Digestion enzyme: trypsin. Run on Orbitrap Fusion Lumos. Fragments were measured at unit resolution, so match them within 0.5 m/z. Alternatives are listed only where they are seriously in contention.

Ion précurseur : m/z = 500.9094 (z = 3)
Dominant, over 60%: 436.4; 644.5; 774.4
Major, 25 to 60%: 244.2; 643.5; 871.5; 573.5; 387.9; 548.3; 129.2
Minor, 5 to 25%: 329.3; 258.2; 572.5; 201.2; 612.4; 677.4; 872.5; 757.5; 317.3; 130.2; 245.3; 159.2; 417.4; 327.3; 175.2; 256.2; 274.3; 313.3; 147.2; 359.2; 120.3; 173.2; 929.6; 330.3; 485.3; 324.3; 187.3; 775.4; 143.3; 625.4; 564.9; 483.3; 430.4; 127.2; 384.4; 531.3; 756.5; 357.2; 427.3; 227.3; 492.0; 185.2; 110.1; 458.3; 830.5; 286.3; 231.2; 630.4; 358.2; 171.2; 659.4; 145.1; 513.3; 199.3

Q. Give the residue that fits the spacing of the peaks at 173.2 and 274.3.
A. The separation is 101.1, consistent with threonine (T) at residue mass 101.0.

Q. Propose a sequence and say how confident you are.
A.
#1 GDTAWVPPEMIER: 99%

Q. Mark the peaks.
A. 145.1: a_2 | 159.2: W immonium | 173.2: b_2 | 175.2: y_1 | 256.2: b_3-18 | 274.3: b_3 | 286.3: y_2-18 | 327.3: b_4-18 | 387.9: y_6^2 | 417.4: y_3 | 427.3: y_7-18^2 | 436.4: y_7^2 | 513.3: b_5-18 | 531.3: b_5 | 548.3: y_4 | 630.4: b_6 | 659.4: y_5-18 | 677.4: y_5 | 756.5: y_6-18 | 774.4: y_6 | 775.4: y_6 13C | 871.5: y_7 | 872.5: y_7 13C

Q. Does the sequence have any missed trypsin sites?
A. No site was missed.

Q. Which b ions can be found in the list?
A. b2, b3, b5 and b6.

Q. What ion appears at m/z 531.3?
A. The ion at m/z 531.3 is b_5, corresponding to the first 5 residues (GDTAW), charge 1+.